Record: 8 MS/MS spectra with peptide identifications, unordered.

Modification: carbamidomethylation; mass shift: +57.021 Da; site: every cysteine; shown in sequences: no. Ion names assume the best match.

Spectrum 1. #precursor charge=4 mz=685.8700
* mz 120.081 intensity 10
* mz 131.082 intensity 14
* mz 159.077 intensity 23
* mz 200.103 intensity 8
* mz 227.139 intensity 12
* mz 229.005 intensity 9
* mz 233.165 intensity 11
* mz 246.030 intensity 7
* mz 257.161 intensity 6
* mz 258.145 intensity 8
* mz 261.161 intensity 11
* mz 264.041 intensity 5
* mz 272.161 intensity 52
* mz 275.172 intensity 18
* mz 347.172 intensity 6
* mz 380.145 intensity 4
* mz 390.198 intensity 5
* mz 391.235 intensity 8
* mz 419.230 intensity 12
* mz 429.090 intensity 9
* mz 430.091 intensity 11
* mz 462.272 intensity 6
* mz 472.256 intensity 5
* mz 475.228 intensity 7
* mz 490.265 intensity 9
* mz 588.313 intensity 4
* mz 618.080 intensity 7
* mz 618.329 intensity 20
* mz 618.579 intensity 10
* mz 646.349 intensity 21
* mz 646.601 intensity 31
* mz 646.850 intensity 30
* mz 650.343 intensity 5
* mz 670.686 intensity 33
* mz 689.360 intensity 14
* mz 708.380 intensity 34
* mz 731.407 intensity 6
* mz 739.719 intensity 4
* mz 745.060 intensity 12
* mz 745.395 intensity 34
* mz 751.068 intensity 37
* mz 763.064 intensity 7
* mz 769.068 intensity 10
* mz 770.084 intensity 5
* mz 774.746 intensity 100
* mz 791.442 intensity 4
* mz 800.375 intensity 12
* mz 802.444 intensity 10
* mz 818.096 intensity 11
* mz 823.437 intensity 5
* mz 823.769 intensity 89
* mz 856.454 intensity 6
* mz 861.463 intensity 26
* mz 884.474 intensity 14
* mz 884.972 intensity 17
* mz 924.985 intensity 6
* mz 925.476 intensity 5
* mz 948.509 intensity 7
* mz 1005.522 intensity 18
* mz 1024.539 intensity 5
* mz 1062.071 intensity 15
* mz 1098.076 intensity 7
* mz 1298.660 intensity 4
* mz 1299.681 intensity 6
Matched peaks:
imm F	120.08
a2+	131.08
b2+	159.08
int(AQ)	200.10
int(LF-CO)	233.17
y2-H2O+	257.16
y2-NH3+	258.15
int(LF)	261.16
b3+	272.16
y2+	275.17
int(FAQ)	347.17
y3+	390.20
a4+	391.24
b4+	419.23
a5+	462.27
b5-H2O+	472.26
b5+	490.27
y22++++	618.08
b6+	618.33
y23++++	646.35
y23++++ iso1	646.60
y23++++ iso2	646.85
y18+++	670.69
y19+++	708.38
b7+	731.41
y20+++	751.07
y21+++	774.75
y14++	791.44
y22+++	823.77
y23+++	861.46
y16++	884.47
y16++ iso1	884.97
y17++	948.51
y18++	1005.52
y19++	1062.07
Candidate peptides:
1. SALFAQLNQGEAITKGLRHVTDDQK (strong)
Bonds covered: 11 of 24
Species: Homo sapiens
Neutral mass: 2739.451 Da

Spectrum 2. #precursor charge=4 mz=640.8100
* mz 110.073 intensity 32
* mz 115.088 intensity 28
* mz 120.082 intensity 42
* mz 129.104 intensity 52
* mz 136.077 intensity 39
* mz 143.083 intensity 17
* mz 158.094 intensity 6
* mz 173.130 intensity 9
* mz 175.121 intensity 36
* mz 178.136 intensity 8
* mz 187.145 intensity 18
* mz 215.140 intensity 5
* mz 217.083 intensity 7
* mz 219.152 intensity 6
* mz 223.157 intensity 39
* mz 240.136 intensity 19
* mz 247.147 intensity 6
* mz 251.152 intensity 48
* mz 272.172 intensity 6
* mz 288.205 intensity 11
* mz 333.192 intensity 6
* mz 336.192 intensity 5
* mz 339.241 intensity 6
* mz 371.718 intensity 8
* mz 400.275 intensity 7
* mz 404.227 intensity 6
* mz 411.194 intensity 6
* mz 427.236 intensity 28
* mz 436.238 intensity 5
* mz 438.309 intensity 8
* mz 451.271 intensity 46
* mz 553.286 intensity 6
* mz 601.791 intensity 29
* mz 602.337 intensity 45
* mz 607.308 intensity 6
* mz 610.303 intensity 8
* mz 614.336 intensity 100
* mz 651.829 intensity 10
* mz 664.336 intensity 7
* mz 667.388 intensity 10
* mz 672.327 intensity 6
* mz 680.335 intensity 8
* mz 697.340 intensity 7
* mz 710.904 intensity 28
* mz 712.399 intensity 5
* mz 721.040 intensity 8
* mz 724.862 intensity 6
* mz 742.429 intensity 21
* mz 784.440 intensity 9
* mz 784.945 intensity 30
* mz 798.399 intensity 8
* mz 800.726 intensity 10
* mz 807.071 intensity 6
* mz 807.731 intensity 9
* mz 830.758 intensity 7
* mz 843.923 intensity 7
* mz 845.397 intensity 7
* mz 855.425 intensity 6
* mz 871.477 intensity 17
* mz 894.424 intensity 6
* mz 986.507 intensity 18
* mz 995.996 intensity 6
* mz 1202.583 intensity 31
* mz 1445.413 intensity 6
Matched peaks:
imm H	110.07
imm F	120.08
imm Y	136.08
y1-NH3+	158.09
y1+	175.12
int(SE)	217.08
int(FV-CO)	219.15
int(FV)	247.15
y2+	288.21
y5++	371.72
y6-H2O++	427.24
y6++	436.24
y3+	451.27
y9++	601.79
y4+	614.34
y11++	724.86
y5+	742.43
y12++	798.40
b14++	845.40
y6+	871.48
y7+	986.51
y9+	1202.58
Candidate peptides:
1. (ac)-AAEEKHKEFFVSEDEKYYLR (strong)
Bonds covered: 10 of 19
Species: Homo sapiens
Neutral mass: 2559.211 Da

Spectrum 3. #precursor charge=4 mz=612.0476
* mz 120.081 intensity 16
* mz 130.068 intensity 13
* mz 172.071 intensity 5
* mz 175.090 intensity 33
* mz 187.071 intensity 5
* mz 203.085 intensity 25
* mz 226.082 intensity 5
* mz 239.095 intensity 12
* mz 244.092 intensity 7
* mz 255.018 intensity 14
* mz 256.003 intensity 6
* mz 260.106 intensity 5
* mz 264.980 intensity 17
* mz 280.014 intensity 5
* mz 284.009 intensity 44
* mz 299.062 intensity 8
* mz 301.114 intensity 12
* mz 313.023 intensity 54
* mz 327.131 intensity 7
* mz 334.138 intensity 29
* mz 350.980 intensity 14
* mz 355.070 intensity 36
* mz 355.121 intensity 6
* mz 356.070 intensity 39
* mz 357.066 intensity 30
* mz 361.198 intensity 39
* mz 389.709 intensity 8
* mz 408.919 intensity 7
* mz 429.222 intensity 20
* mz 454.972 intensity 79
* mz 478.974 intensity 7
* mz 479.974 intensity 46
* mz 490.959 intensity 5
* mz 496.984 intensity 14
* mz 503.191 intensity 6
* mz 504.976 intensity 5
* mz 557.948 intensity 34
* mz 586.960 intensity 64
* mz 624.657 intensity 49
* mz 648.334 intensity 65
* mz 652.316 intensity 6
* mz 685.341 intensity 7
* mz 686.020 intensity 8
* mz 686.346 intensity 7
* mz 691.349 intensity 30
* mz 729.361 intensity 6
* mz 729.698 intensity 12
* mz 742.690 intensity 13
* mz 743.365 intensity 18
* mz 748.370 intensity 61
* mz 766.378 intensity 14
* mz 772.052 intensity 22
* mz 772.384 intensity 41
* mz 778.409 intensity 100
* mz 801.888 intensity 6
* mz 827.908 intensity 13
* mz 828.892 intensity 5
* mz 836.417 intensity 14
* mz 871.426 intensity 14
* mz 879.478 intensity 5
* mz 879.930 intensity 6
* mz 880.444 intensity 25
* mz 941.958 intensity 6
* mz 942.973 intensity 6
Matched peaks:
imm F	120.08
a2+	175.09
b2+	203.09
b3+	260.11
int(GNE)	301.11
y2+	361.20
y7++	429.22
b5+	503.19
y14+++	557.95
y15+++	586.96
y16+++	624.66
y17+++	648.33
y11-NH3++	685.34
y18+++	691.35
y19+++	729.36
y19+++ iso1	729.70
y20+++	748.37
y21+++	772.05
y21+++ iso1	772.38
y14-NH3++	827.91
y14++	836.42
y15-NH3++	871.43
y15++	879.93
Candidate peptides:
1. MAGNEALSPTSPFREGRPGEWR (strong)
Bonds covered: 10 of 21
Species: Homo sapiens
Neutral mass: 2444.161 Da

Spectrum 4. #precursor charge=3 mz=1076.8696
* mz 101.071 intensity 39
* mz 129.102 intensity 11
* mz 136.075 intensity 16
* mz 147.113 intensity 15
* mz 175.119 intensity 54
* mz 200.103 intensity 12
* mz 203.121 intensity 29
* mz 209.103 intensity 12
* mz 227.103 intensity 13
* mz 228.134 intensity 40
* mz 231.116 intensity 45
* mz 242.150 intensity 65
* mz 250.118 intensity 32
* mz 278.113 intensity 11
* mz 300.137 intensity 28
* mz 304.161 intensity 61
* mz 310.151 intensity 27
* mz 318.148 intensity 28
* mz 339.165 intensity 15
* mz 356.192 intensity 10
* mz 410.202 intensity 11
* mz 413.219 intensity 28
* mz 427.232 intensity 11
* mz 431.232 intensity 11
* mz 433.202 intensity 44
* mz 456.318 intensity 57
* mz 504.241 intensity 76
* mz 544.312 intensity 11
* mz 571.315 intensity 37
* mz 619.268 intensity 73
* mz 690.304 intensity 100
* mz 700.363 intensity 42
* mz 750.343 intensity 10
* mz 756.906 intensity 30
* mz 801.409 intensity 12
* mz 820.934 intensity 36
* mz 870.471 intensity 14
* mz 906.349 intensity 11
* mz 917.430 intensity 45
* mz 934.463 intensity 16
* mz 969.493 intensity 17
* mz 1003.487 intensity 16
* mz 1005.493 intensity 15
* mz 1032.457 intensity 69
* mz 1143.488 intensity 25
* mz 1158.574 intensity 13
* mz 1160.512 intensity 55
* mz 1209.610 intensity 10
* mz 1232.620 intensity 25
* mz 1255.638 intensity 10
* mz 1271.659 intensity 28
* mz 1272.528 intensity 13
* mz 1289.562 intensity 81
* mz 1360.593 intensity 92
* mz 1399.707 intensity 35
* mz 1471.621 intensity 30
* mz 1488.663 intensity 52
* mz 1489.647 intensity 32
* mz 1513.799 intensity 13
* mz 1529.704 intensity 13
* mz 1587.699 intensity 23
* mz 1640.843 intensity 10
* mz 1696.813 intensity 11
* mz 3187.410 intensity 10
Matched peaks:
imm Q	101.07
y1+	175.12
int(QA)	200.10
a2+	203.12
int(QV)	228.13
b2+	231.12
int(LQ)	242.15
b3-H2O+	300.14
y2+	304.16
b3+	318.15
int(QVQ)	356.19
b4-H2O+	413.22
int(QVQA)	427.23
b4+	431.23
y3+	433.20
y4+	504.24
b5+	544.31
y5+	619.27
y6+	690.30
b12++	700.36
b13++	756.91
b7+	801.41
b14++	820.93
b15++	870.47
y8+	917.43
y9+	1032.46
y10-NH3+	1143.49
b10+	1158.57
y10+	1160.51
b11+	1271.66
y11-NH3+	1272.53
y11+	1289.56
y12+	1360.59
b12+	1399.71
y13-NH3+	1471.62
y13+	1488.66
y14+	1587.70
b14+	1640.84
Candidate peptides:
1. MVSLLQEKNDLQLQVQAEQDNLADAEER isolated at M+1 (strong)
Bonds covered: 22 of 27
Species: Homo sapiens
Neutral mass: 3227.587 Da (M+1 peak)

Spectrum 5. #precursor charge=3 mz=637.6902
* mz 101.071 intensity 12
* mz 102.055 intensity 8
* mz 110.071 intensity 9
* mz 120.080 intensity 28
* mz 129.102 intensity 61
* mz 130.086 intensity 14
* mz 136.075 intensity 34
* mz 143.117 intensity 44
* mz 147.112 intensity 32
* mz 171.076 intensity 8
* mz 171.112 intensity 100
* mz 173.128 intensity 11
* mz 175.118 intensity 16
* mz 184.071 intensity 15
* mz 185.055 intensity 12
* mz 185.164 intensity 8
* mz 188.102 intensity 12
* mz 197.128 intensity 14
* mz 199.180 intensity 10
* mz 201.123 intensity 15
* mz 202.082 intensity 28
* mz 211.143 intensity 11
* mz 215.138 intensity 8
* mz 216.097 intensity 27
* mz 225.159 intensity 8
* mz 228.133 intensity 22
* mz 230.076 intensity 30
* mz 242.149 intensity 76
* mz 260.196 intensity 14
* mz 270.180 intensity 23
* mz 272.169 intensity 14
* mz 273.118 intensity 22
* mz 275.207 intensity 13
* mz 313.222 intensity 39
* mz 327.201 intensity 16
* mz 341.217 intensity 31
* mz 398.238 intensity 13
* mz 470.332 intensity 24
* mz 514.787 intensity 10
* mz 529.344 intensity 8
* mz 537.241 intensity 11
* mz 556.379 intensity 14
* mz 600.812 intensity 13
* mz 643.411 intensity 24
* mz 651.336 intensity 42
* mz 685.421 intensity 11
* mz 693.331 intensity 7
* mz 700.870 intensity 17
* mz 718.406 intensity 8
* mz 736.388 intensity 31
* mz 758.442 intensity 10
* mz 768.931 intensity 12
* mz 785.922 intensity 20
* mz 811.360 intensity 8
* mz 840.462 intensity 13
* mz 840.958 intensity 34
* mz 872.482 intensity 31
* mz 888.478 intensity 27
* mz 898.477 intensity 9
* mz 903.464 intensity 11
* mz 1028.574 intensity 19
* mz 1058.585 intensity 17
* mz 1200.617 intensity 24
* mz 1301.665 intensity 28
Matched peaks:
y1-H2O+	129.10
y1-NH3+	130.09
a2+	143.12
y1+	147.11
b2+	171.11
int(VT-CO)	173.13
int(VT)	201.12
int(ND-CO)	202.08
int(GAV)	228.13
int(ND)	230.08
b3+	242.15
y5-NH3++	270.18
y2+	275.21
a4+	313.22
int(GAVV)	327.20
b4+	341.22
y10++	514.79
y5+	556.38
y12++	600.81
y6+	643.41
y13++	651.34
y14++	700.87
y15++	736.39
y7+	758.44
y16++	785.92
y8+	872.48
y10+	1028.57
y12+	1200.62
y13+	1301.67
Candidate peptides:
1. LGAVVAVTGDGVNDSPALKK (very strong)
Bonds covered: 14 of 19
Species: Homo sapiens
Neutral mass: 1910.049 Da

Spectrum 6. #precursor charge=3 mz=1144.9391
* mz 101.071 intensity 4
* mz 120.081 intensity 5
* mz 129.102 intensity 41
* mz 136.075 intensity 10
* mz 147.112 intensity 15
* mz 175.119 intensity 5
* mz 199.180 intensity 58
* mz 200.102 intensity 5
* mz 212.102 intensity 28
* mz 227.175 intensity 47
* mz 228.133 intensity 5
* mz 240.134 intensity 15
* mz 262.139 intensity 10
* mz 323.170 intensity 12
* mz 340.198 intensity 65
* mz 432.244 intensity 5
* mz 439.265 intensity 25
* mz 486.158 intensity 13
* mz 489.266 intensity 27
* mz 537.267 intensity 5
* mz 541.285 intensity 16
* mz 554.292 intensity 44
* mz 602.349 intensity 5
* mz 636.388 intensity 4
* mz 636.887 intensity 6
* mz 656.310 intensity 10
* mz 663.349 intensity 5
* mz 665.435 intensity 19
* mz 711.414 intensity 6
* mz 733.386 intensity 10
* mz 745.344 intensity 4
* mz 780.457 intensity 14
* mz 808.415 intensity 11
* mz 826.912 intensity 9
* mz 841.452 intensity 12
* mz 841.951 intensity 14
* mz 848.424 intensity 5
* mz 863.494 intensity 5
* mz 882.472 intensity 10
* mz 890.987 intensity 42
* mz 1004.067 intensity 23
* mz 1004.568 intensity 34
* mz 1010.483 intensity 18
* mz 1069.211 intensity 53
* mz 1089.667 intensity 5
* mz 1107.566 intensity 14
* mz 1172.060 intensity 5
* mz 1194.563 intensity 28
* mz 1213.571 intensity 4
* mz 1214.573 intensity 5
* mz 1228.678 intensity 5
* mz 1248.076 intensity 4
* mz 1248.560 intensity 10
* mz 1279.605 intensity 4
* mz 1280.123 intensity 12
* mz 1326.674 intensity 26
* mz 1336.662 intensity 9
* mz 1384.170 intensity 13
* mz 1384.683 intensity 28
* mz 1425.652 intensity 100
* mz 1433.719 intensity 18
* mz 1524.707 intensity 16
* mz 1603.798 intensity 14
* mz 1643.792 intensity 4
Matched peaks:
y1-H2O+	129.10
imm Y	136.08
y1+	147.11
a2+	199.18
int(PN)	212.10
b2+	227.18
int(IGG)	228.13
y2+	262.14
int(PNK)	340.20
y4+	432.24
b8++	439.27
y5+	489.27
int(PNKVD)	554.29
y6+	602.35
b12-H2O++	636.39
b12-NH3++	636.89
b6+	665.44
y7+	733.39
b7+	780.46
y15++	826.91
b18++	1004.07
b18++ iso1	1004.57
y29+++	1069.21
b10+	1089.67
y21++	1172.06
y11+	1213.57
y11+ iso1	1214.57
y24++	1326.67
y25++	1384.17
y25++ iso1	1384.68
y13+	1425.65
y26++	1433.72
y14+	1524.71
Candidate peptides:
1. ILPNKVDPLVSLMMVEKVPDSTYEMIGGLDK isolated at M+1 (strong)
Bonds covered: 16 of 30
Species: Homo sapiens
Neutral mass: 3431.795 Da (M+1 peak)

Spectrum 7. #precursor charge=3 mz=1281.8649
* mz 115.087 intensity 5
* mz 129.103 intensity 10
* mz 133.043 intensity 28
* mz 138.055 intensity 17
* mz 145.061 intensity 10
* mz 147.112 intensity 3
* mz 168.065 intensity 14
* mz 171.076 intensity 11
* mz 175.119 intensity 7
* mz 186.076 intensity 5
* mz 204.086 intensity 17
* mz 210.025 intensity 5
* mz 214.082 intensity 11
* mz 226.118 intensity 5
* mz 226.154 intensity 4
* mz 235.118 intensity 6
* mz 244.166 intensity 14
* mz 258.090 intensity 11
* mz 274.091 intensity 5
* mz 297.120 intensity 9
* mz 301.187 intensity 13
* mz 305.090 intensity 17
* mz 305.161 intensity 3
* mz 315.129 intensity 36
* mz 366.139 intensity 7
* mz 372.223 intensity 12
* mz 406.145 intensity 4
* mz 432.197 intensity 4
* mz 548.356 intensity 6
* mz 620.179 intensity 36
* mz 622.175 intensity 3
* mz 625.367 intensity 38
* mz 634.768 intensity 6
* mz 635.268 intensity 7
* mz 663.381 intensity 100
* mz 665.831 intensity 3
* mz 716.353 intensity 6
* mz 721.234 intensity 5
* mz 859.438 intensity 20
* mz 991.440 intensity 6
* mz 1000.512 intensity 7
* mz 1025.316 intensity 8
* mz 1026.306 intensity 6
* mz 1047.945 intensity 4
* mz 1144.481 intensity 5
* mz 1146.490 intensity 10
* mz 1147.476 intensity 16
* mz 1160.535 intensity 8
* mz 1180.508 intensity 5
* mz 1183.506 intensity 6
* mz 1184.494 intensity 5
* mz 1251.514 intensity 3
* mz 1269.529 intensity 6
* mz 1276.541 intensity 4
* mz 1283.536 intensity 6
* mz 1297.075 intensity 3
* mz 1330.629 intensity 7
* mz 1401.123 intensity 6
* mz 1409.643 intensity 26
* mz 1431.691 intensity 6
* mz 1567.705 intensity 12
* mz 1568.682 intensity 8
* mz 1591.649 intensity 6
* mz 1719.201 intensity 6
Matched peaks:
y1-H2O+	129.10
imm C(cam)	133.04
b2+	145.06
y1+	147.11
int(AGP)	226.12
y2-H2O+	226.15
y2+	244.17
y3+	301.19
b3+	305.09
y4+	372.22
b4+	406.15
int(PCSCD)	620.18
y7+	625.37
y13++	665.83
y14++	716.35
y10+	1000.51
b9+	1025.32
y19++	1047.95
y11+	1160.54
y21++	1183.51
y24++	1297.08
y26-NH3++	1401.12
y26++	1409.64
y14+	1431.69
y31++	1719.20
Candidate peptides:
1. SGCTPCSCDPQGAVRDDCEQMTGLCSCKPGVAGPK isolated at M+1 (strong)
Bonds covered: 16 of 34
Species: Homo sapiens
Neutral mass: 3842.573 Da (M+1 peak)

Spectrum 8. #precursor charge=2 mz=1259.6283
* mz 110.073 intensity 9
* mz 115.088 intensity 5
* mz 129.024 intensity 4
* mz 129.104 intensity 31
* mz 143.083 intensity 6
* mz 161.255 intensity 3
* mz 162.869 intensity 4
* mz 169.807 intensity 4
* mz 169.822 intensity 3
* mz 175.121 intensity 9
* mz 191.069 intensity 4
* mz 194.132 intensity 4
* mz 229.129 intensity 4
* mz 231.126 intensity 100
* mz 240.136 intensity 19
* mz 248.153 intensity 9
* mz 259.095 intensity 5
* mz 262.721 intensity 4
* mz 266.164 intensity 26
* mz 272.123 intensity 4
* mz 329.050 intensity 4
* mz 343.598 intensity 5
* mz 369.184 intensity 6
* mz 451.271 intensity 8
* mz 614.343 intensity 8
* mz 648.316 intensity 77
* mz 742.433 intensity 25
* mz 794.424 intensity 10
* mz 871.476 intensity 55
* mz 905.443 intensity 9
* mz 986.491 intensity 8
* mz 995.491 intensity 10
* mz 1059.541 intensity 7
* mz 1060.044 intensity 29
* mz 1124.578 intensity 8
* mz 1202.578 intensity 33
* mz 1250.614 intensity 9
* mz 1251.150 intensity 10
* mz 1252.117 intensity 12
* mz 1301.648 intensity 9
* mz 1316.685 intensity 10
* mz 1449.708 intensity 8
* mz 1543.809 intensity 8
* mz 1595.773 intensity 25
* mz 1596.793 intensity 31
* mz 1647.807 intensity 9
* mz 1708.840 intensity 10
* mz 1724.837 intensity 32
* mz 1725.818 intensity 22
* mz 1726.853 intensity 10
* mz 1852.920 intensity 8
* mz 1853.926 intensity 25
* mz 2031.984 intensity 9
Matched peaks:
imm H	110.07
a2+	115.09
b2+	143.08
y1+	175.12
int(EE)	259.10
int(KH)	266.16
b3+	272.12
y3+	451.27
y4+	614.34
b6-H2O+	648.32
y5+	742.43
b7+	794.42
y6+	871.48
b8-H2O+	905.44
y7+	986.49
y15++	995.49
y16++	1059.54
y9+	1202.58
parent-H2O++	1250.61
y10+	1301.65
b11+	1316.69
y12+	1595.77
b14+	1647.81
y13+	1724.84
y14+	1852.92
Candidate peptides:
1. AAEEKHKEFFVSEDEKYYLR (very strong)
Bonds covered: 15 of 19
Species: Homo sapiens
Neutral mass: 2517.242 Da

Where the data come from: Source organism: Homo sapiens. Enzyme used for proteolysis: trypsin. MS/MS fragmentation: HCD.